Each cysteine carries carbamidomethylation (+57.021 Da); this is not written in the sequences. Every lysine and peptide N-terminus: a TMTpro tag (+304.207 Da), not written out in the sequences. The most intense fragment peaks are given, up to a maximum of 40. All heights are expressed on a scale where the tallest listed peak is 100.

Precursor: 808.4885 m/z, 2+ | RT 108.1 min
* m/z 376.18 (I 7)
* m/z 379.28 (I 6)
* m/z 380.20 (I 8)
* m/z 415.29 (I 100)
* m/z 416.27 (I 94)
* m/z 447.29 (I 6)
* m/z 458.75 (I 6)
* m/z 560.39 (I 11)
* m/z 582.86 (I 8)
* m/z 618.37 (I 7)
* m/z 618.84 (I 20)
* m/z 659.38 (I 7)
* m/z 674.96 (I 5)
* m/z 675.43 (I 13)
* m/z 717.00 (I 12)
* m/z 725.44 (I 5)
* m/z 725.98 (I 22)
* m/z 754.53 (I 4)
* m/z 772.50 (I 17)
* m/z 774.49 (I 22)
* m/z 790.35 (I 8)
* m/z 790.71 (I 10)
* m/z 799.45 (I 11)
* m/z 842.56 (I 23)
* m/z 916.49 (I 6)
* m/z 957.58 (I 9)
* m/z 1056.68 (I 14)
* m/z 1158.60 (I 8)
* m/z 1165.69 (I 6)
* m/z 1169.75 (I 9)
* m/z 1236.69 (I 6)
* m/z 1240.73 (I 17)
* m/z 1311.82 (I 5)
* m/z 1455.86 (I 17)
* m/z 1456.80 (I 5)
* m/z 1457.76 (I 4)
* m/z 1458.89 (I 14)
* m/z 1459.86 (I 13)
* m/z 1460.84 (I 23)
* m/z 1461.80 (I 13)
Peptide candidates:
1. AALVDAAIEVLAR - 0.99
Formula: C66[13C]7H127N17[15N]2O21; Calculated mass: 1614.9629 Da; Precursor error: -0.3 ppm; Matched intensity: 26%; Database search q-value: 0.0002; Source protein: Transcriptional regulator, TetR family (KY5_1568c, A0A291Q509); Position in protein: 10-22; Order not fixed by the main ion series: I8-E9, V10-R13
Peak annotations: y8+ (842.56); y9+ (957.58); y10+ (1056.68); y11+ (1169.75); y12+ (1240.73); b1+ (376.18); b2+ (447.29); b3+ (560.39); b4+ (659.38); b5+ (774.49); b7+ (916.49); b9+ (1158.60); y7-NH3+ (754.53); precursor-H2O++ (799.45)

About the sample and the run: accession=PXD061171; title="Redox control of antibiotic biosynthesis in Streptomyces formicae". Source species: Streptomyces formicae. The protease here was trypsin. Acquisition details: instrument Orbitrap Eclipse, fragmentation CID. Fragment tolerance: 0.5 m/z.